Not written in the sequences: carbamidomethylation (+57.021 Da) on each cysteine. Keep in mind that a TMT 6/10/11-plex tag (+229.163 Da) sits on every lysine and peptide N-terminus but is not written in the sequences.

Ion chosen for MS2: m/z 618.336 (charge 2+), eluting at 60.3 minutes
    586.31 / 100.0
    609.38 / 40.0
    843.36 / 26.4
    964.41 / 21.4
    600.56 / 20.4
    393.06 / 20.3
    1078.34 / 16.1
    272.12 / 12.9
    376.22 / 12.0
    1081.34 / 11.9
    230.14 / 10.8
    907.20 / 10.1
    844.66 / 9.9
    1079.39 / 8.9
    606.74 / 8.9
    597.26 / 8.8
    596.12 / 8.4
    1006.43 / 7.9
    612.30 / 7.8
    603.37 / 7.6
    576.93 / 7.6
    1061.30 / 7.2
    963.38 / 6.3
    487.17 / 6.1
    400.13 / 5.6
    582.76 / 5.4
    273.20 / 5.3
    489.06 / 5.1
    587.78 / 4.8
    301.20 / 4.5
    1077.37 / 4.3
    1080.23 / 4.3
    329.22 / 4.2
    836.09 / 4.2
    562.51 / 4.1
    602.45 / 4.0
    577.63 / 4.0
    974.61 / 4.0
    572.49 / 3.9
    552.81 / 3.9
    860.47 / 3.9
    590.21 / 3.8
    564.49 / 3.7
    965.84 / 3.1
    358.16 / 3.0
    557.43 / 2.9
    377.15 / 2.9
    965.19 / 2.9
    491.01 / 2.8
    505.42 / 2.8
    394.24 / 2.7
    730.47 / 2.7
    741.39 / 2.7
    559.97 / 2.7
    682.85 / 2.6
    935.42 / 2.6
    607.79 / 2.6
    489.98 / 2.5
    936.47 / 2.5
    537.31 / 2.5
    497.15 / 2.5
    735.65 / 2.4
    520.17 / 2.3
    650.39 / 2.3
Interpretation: VASLQDMSR
Confidence: high, 98%
Modified residues: only the fixed ones; Chemical formula: C48[13C]4H91N14[15N]O17S; Explained intensity: 22%; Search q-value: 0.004; Protein: Nesprin-1 (Syne1, Q6ZWR6); Protein positions: 8611-8619
Peak identities: {"y3": 393.06, "y8": 907.20, "b1": 329.22, "b2": 400.13, "b3": 487.17, "b6": 843.36, "a1": 301.20, "precursor-H2O++": 609.38, "y3 isotope": 394.24}

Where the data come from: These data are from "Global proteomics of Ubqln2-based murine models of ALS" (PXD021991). Species listed for the study: Homo sapiens and Mus musculus. Sample conditions: material: hippocampus; tmt channels: Ubqln2 knockout and wild type littermates mixed; method: TMT10-plex SPS-MS3, Orbitrap Fusion; fraction: 7. Digested with trypsin. The data were collected using CID fragmentation. Fragment tolerance: 0.5 m/z.